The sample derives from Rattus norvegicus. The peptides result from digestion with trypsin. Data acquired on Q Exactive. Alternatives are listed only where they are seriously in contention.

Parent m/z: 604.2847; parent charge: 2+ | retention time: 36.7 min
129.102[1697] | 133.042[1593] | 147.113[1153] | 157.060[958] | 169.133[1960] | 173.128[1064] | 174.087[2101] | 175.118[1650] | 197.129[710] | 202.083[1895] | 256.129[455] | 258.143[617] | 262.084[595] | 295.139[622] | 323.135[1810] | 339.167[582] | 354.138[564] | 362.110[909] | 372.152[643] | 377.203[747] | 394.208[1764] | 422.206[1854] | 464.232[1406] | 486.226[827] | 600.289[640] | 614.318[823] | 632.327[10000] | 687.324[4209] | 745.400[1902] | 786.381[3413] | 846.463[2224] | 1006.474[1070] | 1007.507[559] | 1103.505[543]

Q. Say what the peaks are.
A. 632.33 y6, 846.46 y8, 174.09 a2, 745.40 y7, 202.08 b2, 129.10 y1-18, 133.04 immonium C(cam), 464.23 y4, 147.11 y1, 1006.47 y9, 362.11 b3, 614.32 y6-18, 377.20 y3, 258.14 y2-18, 262.08 int. C[Carbamidomethyl]T, 256.13 int. PAS

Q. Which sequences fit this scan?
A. NSC[Carbamidomethyl]TLPASTEK (prob. 99%)